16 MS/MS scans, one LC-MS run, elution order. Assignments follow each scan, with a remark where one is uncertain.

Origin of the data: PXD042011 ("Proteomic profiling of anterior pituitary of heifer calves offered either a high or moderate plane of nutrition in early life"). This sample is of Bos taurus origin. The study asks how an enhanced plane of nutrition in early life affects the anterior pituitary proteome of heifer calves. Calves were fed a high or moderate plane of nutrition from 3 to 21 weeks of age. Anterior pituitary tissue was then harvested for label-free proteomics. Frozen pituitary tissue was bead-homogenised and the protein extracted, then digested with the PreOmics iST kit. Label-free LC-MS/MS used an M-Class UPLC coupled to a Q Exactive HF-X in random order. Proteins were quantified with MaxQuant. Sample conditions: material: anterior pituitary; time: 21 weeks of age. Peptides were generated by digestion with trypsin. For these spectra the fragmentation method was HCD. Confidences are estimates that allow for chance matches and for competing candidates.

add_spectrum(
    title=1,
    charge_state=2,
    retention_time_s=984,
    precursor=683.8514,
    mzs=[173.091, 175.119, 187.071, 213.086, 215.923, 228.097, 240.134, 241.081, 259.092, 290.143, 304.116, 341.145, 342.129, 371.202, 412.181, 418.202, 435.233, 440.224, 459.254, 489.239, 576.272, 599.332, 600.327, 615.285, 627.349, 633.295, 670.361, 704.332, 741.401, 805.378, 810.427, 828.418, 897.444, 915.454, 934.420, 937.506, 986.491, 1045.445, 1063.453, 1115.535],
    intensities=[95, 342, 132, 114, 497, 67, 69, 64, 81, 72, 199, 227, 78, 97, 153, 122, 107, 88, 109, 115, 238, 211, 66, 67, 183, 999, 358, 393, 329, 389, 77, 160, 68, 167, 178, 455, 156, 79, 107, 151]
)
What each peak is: 459.254 = y5; 627.349 = y7; 937.506 = y11; 187.071 = b2; 341.145 = b4-H2O; 412.181 = b5-H2O; 1115.535 = b14-H2O
ID: DAATAPAAAPAPAGSK [fairly confident, 90%]

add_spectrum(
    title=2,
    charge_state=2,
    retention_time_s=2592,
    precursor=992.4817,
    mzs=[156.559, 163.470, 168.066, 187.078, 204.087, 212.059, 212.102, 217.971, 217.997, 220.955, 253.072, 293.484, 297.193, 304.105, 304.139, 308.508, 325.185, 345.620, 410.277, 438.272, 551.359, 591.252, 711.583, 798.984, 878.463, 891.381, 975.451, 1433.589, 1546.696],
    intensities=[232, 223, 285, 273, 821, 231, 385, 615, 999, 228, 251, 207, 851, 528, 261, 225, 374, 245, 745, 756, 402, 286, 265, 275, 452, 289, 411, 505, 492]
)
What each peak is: 591.252 = y5; 1433.589 = y13; 1546.696 = y14; 212.102 = b3; 325.185 = b4; 438.272 = b5; 551.359 = b6; 297.193 = a4; 410.277 = a5
ID: GPGLIISTQEQGPDEGEEK [fairly confident, 90%]

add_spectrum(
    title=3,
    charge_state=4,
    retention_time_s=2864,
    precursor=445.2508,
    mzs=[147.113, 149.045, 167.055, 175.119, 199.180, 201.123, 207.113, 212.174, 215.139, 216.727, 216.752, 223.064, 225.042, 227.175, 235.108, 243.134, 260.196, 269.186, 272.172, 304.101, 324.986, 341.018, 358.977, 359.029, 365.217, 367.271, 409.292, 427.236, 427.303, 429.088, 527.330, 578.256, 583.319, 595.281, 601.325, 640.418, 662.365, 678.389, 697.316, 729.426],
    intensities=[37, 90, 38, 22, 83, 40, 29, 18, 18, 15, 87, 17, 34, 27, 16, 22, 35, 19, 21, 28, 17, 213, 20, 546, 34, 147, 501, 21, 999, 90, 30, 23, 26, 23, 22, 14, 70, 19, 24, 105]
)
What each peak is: 147.113 = y1; 729.426 = y6; 365.217 = y6^2; 595.281 = b5; 578.256 = b5-NH3
ID: LQTHDIIEVPTRLDK [tentative, 60%]; else anything else [tentative, 40%]

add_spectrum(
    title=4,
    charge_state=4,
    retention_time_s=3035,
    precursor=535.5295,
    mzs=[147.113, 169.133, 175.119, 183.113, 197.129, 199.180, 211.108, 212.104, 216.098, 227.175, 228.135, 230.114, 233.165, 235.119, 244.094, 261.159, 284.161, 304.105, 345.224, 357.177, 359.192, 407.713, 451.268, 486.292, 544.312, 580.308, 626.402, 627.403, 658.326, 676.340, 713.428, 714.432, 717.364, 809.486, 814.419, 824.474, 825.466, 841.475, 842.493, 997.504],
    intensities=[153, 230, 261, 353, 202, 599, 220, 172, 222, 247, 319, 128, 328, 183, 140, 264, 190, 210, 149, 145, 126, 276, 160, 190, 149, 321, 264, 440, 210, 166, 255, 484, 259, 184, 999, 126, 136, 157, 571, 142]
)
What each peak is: 175.119 = y1; 451.268 = y3; 580.308 = y4; 717.364 = y5; 359.192 = y5^2; 814.419 = y6; 407.713 = y6^2; 228.135 = b2; 357.177 = b3; 211.108 = b2-NH3
ID: LNEQGLRDIANTPHELYR [fairly confident, 90%]

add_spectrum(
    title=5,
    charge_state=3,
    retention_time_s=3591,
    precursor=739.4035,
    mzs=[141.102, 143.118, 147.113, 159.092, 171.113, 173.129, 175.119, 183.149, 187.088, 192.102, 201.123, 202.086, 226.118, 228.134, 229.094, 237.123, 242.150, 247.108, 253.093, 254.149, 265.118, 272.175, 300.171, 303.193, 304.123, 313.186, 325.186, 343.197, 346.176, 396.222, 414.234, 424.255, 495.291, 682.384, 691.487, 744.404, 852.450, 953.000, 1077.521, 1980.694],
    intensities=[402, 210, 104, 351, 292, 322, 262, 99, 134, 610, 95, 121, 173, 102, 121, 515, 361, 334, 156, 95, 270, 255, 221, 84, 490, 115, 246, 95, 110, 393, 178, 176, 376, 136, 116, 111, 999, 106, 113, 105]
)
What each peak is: 175.119 = y1; 272.175 = y2; 300.171 = y5^2; 682.384 = y13^2; 852.450 = y17^2; 171.113 = b2; 242.150 = b3; 313.186 = b4; 414.234 = b5; 396.222 = b5-H2O; 495.291 = b6-H2O; 143.118 = a2; 226.118 = int. PGA; 254.149 = int. VPG; 325.186 = int. VPGA; 343.197 = int. VAAT
ID: AVAATVPGADVGNAGLRPPMVPR [fairly confident, 90%]

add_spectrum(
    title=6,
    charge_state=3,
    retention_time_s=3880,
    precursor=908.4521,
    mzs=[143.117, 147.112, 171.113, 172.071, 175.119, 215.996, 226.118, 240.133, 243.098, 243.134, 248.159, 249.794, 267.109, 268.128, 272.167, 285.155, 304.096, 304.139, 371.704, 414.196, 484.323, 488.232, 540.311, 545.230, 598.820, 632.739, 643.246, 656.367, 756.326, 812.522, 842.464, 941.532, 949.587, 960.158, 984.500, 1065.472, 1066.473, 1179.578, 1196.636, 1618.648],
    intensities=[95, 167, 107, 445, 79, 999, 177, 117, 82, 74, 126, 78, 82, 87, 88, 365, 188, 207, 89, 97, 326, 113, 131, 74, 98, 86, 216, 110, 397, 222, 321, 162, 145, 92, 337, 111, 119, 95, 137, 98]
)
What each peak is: 175.119 = y1; 1196.636 = y11; 598.820 = y11^2; 984.500 = y18^2; 643.246 = b5; 756.326 = b6
ID: FNDEHIPESPYVVPVIAPSDDARR [tentative, 60%]; else anything else [tentative, 40%]

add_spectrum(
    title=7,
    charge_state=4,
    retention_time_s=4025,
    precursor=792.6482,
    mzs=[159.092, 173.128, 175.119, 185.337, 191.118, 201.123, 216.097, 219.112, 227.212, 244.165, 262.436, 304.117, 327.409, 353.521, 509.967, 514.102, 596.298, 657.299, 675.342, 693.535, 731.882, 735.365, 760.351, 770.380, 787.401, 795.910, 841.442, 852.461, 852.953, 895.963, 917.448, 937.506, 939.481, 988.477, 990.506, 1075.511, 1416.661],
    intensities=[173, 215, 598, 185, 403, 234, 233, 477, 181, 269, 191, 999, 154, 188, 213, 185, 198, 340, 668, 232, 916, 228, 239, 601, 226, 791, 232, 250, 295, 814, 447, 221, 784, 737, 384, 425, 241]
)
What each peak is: 175.119 = y1; 675.342 = y5; 731.882 = y13^2; 795.910 = y14^2; 852.461 = y15^2; 895.963 = y16^2; 939.481 = y17^2; 219.112 = b2; 657.299 = b6; 770.380 = b7; 917.448 = b8; 988.477 = b9; 1075.511 = b10; 787.401 = y14-NH3^2; 191.118 = a2; 173.128 = int. SL-CO; 201.123 = int. SL; 216.097 = int. NT
ID: FAAEHTIFASNTSSLQITSLANSTTRQDR [fairly confident, 90%]

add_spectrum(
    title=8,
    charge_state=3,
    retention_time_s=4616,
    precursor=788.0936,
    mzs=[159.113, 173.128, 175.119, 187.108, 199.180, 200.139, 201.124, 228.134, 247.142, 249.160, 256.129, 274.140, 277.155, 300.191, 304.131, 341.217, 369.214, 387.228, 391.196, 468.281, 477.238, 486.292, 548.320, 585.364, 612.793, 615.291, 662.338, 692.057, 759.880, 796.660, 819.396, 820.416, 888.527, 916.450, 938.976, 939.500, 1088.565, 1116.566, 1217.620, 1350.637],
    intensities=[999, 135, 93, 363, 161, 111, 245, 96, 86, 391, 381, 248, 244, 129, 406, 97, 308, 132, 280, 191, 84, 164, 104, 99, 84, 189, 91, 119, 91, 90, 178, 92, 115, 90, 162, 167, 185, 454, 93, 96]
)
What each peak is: 819.396 = y7; 1116.566 = y10; 938.976 = y17^2; 1088.565 = y20^2; 187.108 = b2; 274.140 = b3; 387.228 = b4; 486.292 = b5; 585.364 = b6; 277.155 = y2-NH3; 256.129 = b3-H2O; 369.214 = b4-H2O; 468.281 = b5-H2O; 159.113 = a2; 173.128 = int. SL-CO; 201.124 = int. SL; 247.142 = int. VF; 300.191 = int. VSL
ID: SVSLVVFLTDGKPTVGETHTFK [fairly confident, 90%]

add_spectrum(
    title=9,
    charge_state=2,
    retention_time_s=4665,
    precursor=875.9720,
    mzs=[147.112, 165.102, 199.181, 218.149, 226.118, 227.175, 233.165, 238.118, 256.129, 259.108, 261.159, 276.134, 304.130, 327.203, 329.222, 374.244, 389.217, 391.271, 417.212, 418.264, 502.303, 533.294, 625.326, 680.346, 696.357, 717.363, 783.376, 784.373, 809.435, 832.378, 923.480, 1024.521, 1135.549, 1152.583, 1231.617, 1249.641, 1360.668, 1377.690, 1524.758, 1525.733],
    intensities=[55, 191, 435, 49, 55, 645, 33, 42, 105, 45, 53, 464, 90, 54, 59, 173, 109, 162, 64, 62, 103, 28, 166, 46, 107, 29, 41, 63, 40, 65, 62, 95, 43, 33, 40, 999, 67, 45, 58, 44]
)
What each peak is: 147.112 = y1; 218.149 = y2; 418.264 = y4; 533.294 = y5; 696.357 = y6; 809.435 = y7; 923.480 = y8; 1024.521 = y9; 1152.583 = y10; 1249.641 = y11; 625.326 = y11^2; 1377.690 = y12; 1524.758 = y13; 227.175 = b2; 374.244 = b3; 502.303 = b4; 1135.549 = y10-NH3; 1231.617 = y11-H2O; 1360.668 = y12-NH3; 680.346 = y12-H2O^2; 199.181 = a2; 226.118 = int. QP; 233.165 = int. LF-CO; 261.159 = int. LF; 276.134 = int. FQ; 389.217 = int. LFQ
ID: ILFQPQTNIYDSLAK [confident, 99%]

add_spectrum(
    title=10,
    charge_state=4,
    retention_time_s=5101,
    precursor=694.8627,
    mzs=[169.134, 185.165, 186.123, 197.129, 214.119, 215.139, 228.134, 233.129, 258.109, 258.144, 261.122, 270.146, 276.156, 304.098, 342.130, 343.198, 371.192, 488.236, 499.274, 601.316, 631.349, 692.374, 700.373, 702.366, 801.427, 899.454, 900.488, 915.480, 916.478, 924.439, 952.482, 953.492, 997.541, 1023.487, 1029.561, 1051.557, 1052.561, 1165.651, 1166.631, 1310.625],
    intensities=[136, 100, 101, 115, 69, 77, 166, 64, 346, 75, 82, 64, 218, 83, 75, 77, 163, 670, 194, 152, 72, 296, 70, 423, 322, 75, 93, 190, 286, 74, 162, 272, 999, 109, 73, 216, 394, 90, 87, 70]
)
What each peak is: 700.373 = y6; 801.427 = y7; 900.488 = y8; 997.541 = y9; 499.274 = y9^2; 258.109 = b3; 371.192 = b4; 343.198 = a4; 258.144 = int. AVS
ID: GAEIVADTFRDFAVSTVPVTSTSHLR [fairly confident, 90%]
Probable second peptide in the scan: GIDIHGVPYVINVTLPDEK, 3+, precursor 693.71. Ions: 276.156 = y2; 488.236 = y4; 601.316 = y5; 692.374 = b7; 702.366 = y6; 915.480 = y8; 952.482 = b9; 1051.557 = b10

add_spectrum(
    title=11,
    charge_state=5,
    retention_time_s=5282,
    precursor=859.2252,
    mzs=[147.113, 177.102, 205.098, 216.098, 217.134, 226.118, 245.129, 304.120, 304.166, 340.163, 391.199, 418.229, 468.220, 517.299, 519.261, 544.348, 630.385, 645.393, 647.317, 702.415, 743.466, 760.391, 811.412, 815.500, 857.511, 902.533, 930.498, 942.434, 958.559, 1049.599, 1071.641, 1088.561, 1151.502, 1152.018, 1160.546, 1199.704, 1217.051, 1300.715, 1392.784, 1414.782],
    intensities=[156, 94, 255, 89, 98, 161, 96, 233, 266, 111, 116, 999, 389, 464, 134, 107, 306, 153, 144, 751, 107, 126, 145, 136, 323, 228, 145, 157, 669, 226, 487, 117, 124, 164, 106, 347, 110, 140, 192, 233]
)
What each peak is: 147.113 = y1; 544.348 = y5; 645.393 = y6; 702.415 = y7; 815.500 = y8; 902.533 = y9; 1049.599 = y10; 1392.784 = y13; 930.498 = y17^2; 942.434 = b17^2; 1217.051 = b22^2; 1151.502 = b21-H2O^2; 216.098 = int. GTG; 340.163 = int. PQN; 468.220 = int. PQNQ
ID: GDVLHMHYTGKLEDGTEFDSSLPQNQPFVFSLGTGQVIK [fairly confident, 90%]

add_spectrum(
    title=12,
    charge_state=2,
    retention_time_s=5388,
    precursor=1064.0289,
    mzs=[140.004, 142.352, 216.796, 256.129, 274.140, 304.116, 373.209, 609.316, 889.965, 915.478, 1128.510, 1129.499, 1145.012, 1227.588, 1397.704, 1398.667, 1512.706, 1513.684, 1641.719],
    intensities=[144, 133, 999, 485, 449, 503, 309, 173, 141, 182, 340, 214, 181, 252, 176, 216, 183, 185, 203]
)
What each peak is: 609.316 = y5; 1128.510 = y9; 1227.588 = y10; 1397.704 = y12; 1512.706 = y13; 274.140 = b3; 373.209 = b4; 256.129 = b3-H2O
ID: SSVVLEDGLVQDEFFESVK [fairly confident, 90%]

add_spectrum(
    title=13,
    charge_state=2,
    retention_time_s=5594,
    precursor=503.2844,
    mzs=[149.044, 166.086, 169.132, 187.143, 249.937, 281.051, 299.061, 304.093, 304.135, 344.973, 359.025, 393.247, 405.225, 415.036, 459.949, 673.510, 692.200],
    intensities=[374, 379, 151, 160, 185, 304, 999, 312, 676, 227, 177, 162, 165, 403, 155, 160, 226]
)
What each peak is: 393.247 = y3
ID: QELLEVFK [tentative, 60%]; else anything else [tentative, 40%]

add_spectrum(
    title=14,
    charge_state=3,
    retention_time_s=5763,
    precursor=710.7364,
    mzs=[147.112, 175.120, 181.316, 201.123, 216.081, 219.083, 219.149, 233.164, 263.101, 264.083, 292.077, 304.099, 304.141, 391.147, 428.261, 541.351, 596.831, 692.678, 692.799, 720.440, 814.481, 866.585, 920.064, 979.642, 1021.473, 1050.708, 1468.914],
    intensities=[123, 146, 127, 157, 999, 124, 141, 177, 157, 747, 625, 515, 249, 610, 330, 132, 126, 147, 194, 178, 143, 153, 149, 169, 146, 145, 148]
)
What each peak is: 175.120 = y1; 428.261 = y4; 541.351 = y5; 866.585 = y8; 1050.708 = y10; 920.064 = y18^2; 292.077 = b2; 391.147 = b3; 264.083 = a2
ID: C[+57.0215]MVLTSPGPHALLLVIPVGR [fairly confident, 90%]

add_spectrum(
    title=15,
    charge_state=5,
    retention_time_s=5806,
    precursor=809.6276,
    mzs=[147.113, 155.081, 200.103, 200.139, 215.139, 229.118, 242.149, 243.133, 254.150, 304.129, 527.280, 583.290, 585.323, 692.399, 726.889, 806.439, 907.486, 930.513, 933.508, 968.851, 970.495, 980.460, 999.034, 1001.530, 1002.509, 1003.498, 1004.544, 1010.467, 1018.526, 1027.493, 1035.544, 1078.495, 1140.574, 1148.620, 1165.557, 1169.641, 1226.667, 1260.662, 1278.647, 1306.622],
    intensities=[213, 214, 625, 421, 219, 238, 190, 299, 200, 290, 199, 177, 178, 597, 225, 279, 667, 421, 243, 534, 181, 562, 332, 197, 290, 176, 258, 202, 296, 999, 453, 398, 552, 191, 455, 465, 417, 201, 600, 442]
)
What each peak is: 147.113 = y1; 999.034 = y20^2; 968.851 = y28^3; 1027.493 = b9; 1140.574 = b10; 1010.467 = b9-NH3; 200.139 = a2; 254.150 = int. PGV
ID: NLYQHSNLGIPGVWAFHIGSISPLDNVRPATIGGDLSK [tentative, 60%]; else anything else [tentative, 40%]
Probable second peptide in the scan: LEAYQHLFYLLQTNPTYLAK, 3+, precursor 809.43. Ions: 243.133 = b2; 692.399 = y6; 806.439 = y7; 907.486 = y8; 1035.544 = y9; 1148.620 = y10; 1278.647 = b10

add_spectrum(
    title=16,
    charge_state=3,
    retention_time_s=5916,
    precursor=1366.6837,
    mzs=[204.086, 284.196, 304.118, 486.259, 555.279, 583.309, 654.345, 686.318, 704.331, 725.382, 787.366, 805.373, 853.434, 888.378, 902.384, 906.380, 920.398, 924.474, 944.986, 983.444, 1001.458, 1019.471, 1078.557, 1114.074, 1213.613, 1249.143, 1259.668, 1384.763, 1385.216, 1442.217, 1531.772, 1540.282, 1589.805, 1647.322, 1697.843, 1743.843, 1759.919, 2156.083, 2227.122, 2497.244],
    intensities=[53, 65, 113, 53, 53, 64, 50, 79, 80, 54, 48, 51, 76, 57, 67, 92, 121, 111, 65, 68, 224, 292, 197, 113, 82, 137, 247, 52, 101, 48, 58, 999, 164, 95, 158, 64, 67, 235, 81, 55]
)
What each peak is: 1589.805 = y14; 1759.919 = y16; 944.986 = y17^2; 2156.083 = y20; 1078.557 = y20^2; 2227.122 = y21; 1114.074 = y21^2; 1213.613 = y23^2; 2497.244 = y24; 1249.143 = y24^2; 1442.217 = y28^2; 1540.282 = y30^2; 1647.322 = y32^2; 1697.843 = y33^2; 284.196 = b3; 486.259 = b5; 704.331 = b7; 805.373 = b8; 920.398 = b9; 1019.471 = b10; 1743.843 = b18; 1531.772 = y30-NH3^2; 555.279 = b6-H2O; 686.318 = b7-H2O; 787.366 = b8-H2O; 902.384 = b9-H2O; 1001.458 = b10-H2O; 583.309 = int. PVDTAV
ID: GLLSDSMTDVPVDTAVAAQAPAVEGLTETEAEELRAELAK [fairly confident, 90%]